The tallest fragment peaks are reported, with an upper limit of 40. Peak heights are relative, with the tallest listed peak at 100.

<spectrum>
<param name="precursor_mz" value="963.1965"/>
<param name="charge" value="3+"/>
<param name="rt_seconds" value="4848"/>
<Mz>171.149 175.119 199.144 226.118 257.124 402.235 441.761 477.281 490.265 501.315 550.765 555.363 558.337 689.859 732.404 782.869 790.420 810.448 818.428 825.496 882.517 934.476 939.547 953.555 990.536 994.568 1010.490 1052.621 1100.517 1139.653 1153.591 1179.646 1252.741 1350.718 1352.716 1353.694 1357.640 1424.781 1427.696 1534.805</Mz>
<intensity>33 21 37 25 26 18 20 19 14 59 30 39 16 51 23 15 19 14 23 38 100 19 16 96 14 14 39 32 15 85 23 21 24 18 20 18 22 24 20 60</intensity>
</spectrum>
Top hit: VVISRPTGPSGQGNLD[Carbamidomethyl]ISVAGPNIPTKR
P(correct): 0.90
Modified residues: carbamidomethylation on D16
Monoisotopic mass: 2886.5676 Da
Cleavages seen: 14 of 27
Measured neutral mass: 2886.568 Da
Order taken from the database: I3-R5, P6-S10, G11-Q12, G13-N14, P22-I24, P25-K27
Identified fragments:
175.119	y(1)
501.315	y(4)
825.496	y(7)
882.517	y(8)
441.761	y(8)++
953.555	y(9)
477.281	y(9)++
1052.621	y(10)
1139.653	y(11)
1252.741	y(12)
1424.781	y(13)
199.144	b(2)
555.363	b(5)
994.568	b(10)
1179.646	b(12)
1350.718	b(14)
732.404	b(15)++
818.428	b(16)++
171.149	a(2)
226.118	internal AGP

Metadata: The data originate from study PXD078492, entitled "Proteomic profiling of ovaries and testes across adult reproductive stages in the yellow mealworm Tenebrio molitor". The sample originates from Tenebrio molitor. Gonad proteins digested to peptides; EASY-nLC 1200 with C18 trap and 15 cm analytical column, 120-min gradient, Q Exactive HF, data-dependent acquisition. Experimental condition: material: ovary; time: 1 days post-eclosion. The digest was prepared with trypsin. These are HCD spectra acquired on Q Exactive HF.